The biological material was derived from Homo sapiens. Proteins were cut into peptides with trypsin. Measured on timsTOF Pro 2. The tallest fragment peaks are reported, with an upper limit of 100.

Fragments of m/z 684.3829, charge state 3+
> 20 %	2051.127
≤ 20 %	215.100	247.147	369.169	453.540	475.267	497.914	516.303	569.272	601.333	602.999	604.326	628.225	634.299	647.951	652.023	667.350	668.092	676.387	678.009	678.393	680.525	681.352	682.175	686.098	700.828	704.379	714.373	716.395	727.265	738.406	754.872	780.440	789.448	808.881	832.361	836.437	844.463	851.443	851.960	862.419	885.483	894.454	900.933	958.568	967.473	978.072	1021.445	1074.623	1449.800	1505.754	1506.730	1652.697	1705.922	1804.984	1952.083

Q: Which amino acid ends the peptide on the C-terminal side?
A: Lysine, symbol K.

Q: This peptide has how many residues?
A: 17 amino acid residues.

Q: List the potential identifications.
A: VFVQKEILDKFTEEVVK
How sure: high
Not ruled out: n/a

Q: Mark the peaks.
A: 704.379 [y6] | 851.443 [y7] | 604.326 [y10^2] | 1449.800 [y12] | 1705.922 [y14] | 1804.984 [y15] | 1952.083 [y16] | 247.147 [b2] | 789.448 [b13^2] | 844.463 [y14-H2O^2] | 714.373 [b6-NH3] | 716.395 [b12-NH3^2] | 780.440 [b13-H2O^2] | 678.393 [precursor-H2O^3] | 2051.127 [precursor]

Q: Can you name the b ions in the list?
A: b2 and b13.

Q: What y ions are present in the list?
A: y6, y7, y10, y12, y14, y15 and y16.

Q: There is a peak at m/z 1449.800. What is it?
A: m/z 1449.800 corresponds to y12, i.e. the last 12 residues (EILDKFTEEVVK), charge 1+.